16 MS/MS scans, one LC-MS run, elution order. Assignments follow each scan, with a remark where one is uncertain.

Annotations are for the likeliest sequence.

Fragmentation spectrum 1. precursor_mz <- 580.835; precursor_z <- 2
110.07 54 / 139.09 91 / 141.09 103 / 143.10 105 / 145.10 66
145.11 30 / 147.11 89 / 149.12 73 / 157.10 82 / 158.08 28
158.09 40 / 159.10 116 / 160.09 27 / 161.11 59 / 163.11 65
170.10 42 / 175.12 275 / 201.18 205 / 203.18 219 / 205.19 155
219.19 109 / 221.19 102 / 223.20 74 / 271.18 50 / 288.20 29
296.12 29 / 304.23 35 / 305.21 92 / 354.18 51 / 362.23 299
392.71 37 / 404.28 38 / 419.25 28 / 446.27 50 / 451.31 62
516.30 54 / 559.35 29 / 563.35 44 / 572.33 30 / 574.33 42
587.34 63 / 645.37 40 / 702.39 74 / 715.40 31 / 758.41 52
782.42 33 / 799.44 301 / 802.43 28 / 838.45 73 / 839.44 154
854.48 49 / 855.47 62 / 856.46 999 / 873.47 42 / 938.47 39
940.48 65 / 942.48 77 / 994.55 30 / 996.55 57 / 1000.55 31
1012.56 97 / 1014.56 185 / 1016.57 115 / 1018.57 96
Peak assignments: {"y1 +R": 175.12, "y2 +L": 288.20, "y4 +AS": 446.27, "y5 +Q": 574.33, "y7 +AG": 702.39, "y8 +P": 799.44, "b1 +(+304.21)-G": 362.23, "b4 +PAG": 587.34, "b5 +Q": 715.40, "b7 +AS": 873.47, "y1-NH3": 158.09, "y2-NH3": 271.18, "y8-NH3": 782.42, "b7-H2O": 855.47, "p-NH3^2": 572.33, "int PAGQ": 354.18}
Ranking:
* (+304.21)-GPAGQASLR: 75%

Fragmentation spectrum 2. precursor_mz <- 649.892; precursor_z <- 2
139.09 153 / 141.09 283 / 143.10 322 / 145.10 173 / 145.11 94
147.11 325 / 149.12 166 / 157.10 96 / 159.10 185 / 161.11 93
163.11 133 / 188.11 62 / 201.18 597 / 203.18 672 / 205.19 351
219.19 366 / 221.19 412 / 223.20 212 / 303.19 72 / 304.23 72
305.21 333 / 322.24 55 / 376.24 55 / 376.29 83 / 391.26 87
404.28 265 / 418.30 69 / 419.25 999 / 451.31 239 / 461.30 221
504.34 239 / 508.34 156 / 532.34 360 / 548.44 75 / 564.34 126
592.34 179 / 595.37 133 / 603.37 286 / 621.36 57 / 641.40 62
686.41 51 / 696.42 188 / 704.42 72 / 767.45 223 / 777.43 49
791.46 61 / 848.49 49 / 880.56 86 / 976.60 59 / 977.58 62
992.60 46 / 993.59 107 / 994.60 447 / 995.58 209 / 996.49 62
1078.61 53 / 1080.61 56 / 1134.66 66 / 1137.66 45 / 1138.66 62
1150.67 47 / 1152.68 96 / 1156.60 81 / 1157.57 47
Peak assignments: {"y1 +K(+304.21)": 451.31, "y2 +G": 508.34, "y3 +S": 595.37, "y4 +T": 696.42, "y5 +A": 767.45, "b1 +(+304.21)-N": 419.25, "b2 +I": 532.34, "b3 +A": 603.37, "b4 +T": 704.42, "b5 +S": 791.46, "b4-H2O": 686.41, "a1": 391.26, "a2": 504.34}
Ranking:
* (+304.21)-NIATSGK(+304.21): 90%
Bond coverage: 6 of 6

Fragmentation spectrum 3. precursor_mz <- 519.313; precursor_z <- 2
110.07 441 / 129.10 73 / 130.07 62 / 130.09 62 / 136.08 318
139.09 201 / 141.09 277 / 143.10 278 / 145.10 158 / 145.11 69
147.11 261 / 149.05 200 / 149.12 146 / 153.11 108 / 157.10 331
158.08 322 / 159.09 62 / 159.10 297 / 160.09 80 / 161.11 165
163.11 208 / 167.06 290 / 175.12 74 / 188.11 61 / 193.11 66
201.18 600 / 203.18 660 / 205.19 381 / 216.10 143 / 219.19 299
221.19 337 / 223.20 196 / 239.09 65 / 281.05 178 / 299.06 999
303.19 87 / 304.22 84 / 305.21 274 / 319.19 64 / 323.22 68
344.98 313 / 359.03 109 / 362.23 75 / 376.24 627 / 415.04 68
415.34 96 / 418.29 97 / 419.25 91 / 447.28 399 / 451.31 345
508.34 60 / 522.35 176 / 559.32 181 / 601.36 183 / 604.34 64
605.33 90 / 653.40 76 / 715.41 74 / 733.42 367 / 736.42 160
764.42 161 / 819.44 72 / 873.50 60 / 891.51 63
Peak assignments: none made
Ranking: unassigned

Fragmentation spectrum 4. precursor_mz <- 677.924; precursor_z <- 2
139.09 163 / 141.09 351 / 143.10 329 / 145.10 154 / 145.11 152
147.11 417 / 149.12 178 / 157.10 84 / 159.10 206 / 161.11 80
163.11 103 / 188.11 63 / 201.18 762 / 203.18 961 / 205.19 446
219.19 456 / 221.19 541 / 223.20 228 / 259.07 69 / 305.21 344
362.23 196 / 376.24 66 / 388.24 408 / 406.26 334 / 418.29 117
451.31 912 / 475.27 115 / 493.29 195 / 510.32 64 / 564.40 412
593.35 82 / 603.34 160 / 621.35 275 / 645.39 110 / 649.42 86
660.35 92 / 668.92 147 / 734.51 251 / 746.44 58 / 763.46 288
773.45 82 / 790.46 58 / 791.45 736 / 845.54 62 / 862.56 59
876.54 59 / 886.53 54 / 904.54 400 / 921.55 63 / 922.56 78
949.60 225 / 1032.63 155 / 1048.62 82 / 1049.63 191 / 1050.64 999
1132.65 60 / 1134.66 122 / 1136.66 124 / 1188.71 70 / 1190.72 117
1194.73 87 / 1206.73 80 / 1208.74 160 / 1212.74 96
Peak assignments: {"y1 +K(+304.21)": 451.31, "y2 +I": 564.40, "y4 +GI": 734.51, "y5 +Q": 862.56, "y6 +S": 949.60, "b1 +(+304.21)-T": 406.26, "b2 +S": 493.29, "b3 +Q": 621.35, "b5 +GI": 791.45, "b6 +I": 904.54, "y5-NH3": 845.54, "b2-H2O": 475.27, "b3-H2O": 603.34, "b4-H2O": 660.35, "b5-H2O": 773.45, "b6-H2O": 886.53, "a3": 593.35, "a5": 763.46, "a6": 876.54, "p-H2O^2": 668.92}
Ranking:
* (+304.21)-TSQGIIK(+304.21): 70%

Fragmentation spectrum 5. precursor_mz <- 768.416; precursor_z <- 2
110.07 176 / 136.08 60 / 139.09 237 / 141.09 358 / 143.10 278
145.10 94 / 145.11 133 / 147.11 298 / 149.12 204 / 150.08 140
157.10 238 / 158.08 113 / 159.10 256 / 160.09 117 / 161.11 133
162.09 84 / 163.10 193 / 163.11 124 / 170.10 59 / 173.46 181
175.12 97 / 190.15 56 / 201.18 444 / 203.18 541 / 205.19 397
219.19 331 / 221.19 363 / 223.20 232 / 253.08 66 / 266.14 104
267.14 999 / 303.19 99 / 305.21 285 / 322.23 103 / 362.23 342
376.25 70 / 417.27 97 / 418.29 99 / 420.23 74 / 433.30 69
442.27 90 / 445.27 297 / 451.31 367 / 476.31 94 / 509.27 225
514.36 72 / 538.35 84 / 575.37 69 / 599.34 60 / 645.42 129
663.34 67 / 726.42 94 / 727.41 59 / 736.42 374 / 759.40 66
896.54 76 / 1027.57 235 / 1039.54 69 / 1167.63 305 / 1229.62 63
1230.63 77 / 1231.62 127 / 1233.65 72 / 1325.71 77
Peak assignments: {"y1 +K(+304.21)": 451.31, "y2 +S": 538.35, "y4 +ST": 726.42, "y7 +PGF": 1027.57, "b1 +(+304.21)-G": 362.23, "b2 +M(+15.99)": 509.27, "b4 +PG": 663.34, "y1-H2O": 433.30, "b2-CH4SO": 445.27, "b4-CH4SO": 599.34, "p-CH4SO^2": 736.42, "p-H2O^2": 759.40}
Ranking:
* (+304.21)-GM(+15.99)PGFSTSK(+304.21): 80%

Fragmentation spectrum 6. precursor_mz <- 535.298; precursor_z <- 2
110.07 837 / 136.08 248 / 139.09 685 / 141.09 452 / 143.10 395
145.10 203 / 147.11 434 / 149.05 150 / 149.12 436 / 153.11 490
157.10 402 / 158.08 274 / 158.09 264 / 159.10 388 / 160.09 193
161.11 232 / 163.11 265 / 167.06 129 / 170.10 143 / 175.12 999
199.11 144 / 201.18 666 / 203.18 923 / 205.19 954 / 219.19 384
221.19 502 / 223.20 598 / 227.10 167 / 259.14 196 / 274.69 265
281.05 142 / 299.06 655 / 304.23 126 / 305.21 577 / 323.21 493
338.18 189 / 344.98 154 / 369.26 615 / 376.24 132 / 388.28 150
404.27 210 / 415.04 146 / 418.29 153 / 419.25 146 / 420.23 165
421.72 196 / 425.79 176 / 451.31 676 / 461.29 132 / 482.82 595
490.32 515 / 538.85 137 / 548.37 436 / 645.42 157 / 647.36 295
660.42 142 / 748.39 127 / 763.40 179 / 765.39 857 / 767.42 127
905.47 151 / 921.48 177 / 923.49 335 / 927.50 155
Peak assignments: {"y1 +R": 175.12, "b2 +(+304.21)-GG": 419.25, "b4 +DL": 647.36, "y1-NH3": 158.09, "y2-NH3": 259.14}
Ranking:
* (+304.21)-GGDLFTR: 30%

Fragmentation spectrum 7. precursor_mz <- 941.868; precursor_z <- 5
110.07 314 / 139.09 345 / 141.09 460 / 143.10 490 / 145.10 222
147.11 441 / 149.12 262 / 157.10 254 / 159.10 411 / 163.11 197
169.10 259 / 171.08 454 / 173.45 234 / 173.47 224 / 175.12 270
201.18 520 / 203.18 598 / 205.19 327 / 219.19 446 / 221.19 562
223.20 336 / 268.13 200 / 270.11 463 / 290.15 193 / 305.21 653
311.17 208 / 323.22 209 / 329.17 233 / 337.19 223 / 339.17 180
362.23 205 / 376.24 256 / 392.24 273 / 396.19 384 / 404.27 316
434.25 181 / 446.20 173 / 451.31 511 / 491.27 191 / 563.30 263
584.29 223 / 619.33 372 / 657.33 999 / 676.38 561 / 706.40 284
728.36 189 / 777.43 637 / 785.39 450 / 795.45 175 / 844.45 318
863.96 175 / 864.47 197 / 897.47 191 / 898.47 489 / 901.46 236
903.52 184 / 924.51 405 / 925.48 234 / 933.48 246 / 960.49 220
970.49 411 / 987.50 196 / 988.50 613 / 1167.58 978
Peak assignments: none made
Ranking: unidentified

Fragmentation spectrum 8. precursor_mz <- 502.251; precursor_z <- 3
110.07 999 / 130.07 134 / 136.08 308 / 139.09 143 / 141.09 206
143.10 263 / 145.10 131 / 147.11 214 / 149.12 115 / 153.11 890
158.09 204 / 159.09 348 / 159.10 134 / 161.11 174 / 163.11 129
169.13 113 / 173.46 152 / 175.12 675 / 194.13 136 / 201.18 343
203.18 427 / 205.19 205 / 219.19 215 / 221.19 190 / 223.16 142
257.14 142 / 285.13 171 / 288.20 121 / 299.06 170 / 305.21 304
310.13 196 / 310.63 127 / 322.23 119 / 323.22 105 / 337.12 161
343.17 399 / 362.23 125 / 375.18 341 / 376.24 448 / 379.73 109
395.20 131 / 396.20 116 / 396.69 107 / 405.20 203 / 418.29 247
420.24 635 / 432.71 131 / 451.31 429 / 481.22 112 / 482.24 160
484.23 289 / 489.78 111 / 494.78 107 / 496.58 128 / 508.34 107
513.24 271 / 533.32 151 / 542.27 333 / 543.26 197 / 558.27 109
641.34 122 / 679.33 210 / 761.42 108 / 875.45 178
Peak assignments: none made
Ranking: not identified

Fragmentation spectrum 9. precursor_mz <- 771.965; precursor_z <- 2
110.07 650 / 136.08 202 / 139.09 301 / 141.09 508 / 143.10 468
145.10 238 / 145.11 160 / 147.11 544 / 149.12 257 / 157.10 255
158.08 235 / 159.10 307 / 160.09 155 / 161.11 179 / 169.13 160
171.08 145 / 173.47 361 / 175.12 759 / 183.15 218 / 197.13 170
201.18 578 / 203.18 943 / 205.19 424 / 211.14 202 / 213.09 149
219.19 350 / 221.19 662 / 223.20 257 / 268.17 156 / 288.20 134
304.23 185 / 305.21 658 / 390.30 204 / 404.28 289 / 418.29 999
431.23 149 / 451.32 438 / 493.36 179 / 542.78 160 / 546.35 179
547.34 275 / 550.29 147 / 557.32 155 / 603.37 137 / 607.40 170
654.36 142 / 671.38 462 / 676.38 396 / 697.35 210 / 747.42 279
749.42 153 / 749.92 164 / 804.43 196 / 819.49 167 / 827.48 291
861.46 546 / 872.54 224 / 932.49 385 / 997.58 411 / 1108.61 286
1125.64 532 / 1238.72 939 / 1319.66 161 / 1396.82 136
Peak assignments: {"y1 +R": 175.12, "y7": 671.38, "y9 +GV": 827.48, "y11 +GL": 997.58, "y12 +Q": 1125.64, "b1 +(+304.21)-L": 418.29, "b2 +Q": 546.35, "b3 +G": 603.37, "b6 +LGV": 872.54, "y7-NH3": 654.36, "y12-NH3": 1108.61, "a1": 390.30, "int PVA": 268.17}
Ranking:
* (+304.21)-LQGLGVPVAAASR: 85%
Bond coverage: 6 of 12
Species: Sus scrofa

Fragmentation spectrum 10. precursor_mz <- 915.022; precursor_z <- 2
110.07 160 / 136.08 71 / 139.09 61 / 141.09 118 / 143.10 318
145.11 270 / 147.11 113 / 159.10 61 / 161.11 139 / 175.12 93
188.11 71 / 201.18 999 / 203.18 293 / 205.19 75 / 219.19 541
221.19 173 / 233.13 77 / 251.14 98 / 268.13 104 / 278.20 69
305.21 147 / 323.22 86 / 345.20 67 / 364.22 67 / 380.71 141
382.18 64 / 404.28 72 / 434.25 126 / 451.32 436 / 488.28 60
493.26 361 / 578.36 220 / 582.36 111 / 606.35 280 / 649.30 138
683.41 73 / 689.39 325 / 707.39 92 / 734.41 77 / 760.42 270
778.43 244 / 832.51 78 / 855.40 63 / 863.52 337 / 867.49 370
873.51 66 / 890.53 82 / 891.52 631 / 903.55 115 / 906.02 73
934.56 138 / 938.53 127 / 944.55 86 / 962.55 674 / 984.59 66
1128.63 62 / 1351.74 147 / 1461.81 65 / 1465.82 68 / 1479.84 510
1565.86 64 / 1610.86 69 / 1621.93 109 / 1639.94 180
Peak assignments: none made
Ranking: not identified

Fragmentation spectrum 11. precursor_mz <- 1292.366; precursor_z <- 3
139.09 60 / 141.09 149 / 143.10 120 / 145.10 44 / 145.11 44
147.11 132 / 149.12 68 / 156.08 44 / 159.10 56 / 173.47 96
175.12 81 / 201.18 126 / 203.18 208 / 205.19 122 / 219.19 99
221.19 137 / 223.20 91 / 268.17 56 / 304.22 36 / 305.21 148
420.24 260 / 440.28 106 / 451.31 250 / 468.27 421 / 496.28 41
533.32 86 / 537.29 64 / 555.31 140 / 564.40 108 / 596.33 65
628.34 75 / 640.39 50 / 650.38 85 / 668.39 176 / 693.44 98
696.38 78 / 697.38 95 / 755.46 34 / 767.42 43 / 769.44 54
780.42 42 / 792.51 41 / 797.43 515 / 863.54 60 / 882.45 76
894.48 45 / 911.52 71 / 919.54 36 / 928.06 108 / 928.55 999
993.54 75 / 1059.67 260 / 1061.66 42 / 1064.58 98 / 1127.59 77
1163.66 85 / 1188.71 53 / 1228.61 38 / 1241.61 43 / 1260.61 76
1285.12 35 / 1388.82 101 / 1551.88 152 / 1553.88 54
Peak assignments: none made
Ranking: no reliable match

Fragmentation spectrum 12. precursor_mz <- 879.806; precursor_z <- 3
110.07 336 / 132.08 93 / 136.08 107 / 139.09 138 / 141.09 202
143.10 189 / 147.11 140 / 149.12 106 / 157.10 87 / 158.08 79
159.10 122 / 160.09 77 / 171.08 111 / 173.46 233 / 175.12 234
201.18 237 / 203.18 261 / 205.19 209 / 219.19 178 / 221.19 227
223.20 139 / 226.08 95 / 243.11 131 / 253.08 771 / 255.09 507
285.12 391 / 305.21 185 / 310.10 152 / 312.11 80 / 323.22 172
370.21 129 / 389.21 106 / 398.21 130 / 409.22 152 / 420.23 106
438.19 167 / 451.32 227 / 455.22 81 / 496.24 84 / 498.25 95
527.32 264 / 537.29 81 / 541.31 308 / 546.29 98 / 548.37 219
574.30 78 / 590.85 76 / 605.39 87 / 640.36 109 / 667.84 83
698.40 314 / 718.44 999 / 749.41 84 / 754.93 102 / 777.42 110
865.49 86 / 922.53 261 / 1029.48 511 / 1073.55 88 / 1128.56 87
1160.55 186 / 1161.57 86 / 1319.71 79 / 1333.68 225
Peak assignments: none made
Ranking: no confident match

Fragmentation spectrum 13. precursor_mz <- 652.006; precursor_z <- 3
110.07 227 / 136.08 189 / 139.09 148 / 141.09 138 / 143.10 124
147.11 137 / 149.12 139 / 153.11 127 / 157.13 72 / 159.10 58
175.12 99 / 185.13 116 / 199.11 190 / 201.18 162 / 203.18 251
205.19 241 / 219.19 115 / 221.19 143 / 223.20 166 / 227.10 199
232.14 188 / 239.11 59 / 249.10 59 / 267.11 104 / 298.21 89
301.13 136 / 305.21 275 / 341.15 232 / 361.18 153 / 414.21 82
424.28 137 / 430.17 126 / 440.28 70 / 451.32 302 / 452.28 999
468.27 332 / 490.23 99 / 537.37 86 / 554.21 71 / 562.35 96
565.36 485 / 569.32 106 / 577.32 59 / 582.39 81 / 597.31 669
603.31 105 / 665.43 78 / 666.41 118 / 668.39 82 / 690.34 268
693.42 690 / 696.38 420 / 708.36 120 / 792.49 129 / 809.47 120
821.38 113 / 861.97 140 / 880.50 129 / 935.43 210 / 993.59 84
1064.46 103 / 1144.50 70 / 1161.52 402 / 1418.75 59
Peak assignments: none made
Ranking: no reliable match
Several fragments fit a peptide of similar m/z: (+304.21)-YEVLALLYHEPPEDDK(+304.21)ASQK(+304.21) [z=5] - y1 451.32, b2 597.31, y3 666.41, b3 696.38, b4 809.47, b5 880.50, b6 993.59

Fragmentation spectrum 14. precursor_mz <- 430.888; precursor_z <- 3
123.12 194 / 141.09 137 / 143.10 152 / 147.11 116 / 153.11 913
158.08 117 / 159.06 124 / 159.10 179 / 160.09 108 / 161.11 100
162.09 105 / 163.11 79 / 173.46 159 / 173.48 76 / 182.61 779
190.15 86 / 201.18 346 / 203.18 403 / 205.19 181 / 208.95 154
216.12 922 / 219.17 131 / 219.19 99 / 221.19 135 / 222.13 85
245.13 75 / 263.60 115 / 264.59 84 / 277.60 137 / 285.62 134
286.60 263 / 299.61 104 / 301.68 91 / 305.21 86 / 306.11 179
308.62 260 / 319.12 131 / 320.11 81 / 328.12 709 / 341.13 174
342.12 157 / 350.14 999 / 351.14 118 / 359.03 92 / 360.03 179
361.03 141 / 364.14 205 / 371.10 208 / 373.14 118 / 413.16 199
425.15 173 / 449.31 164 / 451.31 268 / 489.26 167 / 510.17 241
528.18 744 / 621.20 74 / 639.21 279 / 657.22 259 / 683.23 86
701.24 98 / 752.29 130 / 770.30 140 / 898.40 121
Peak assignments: none made
Ranking: unknown

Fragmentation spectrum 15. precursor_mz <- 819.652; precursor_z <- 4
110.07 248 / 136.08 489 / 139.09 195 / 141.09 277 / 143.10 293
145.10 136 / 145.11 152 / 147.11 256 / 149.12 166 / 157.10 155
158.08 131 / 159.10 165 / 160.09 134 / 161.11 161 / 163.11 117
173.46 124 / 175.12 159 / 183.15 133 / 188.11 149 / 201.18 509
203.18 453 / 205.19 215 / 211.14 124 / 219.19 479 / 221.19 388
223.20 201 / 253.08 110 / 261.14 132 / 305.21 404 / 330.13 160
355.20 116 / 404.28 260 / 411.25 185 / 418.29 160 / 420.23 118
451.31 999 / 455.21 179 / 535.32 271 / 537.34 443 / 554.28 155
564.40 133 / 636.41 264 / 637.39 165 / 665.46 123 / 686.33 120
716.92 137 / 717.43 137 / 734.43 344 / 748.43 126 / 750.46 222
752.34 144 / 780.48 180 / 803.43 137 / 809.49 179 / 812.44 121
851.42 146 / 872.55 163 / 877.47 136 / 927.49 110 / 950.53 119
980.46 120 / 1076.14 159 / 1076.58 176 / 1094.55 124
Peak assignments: {"y1 +K(+304.21)": 451.31, "y3 +GE": 637.39, "y4 +P": 734.43, "b4": 752.34, "b5 +V": 851.42, "b6 +E": 980.46, "imm. Y": 136.08}
Ranking:
* (+304.21)-TADC(+57.02)VENMEYFQPIYVYNPGEK(+304.21): 55%

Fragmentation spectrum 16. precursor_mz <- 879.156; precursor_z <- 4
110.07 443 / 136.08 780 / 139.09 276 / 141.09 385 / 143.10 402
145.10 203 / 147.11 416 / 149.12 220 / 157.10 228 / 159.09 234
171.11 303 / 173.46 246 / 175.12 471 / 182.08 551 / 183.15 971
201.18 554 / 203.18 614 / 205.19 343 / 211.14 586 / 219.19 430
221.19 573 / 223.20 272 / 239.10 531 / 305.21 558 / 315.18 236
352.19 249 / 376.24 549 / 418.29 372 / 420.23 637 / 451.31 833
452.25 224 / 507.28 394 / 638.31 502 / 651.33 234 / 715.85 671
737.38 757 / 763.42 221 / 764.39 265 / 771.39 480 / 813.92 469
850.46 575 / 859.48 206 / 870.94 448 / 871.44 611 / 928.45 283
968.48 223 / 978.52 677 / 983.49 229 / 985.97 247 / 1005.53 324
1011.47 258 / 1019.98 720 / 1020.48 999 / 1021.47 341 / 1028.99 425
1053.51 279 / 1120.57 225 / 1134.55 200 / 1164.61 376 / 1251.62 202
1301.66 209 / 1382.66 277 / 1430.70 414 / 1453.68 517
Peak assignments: none made
Ranking: unidentified

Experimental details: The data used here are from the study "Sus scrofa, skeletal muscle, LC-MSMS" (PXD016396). The specimen is from Sus scrofa domesticus. Weaned piglets were fed a control diet (1.31% lysine), a lysine-deficient diet (0.83%), or a lysine-deficient diet followed by rescue with the control level, to test whether satellite cells and the mTORC1 pathway mediate lysine-driven muscle growth. Longissimus dorsi muscle from day 28 was analysed by 8-plex iTRAQ proteomics, with the three diet groups multiplexed in each run. Conditions of this sample: run type: fraction series; strain: Duroc x Landrace x Large White crossbred; material: longissimus dorsi skeletal muscle; multiplexed diets: control (1.31% lysine), lysine deficiency (0.83% lysine), lysine rescue, pooled reference; fraction: 14. The sample was digested using trypsin. Fragmentation: HCD; instrument: Orbitrap Fusion.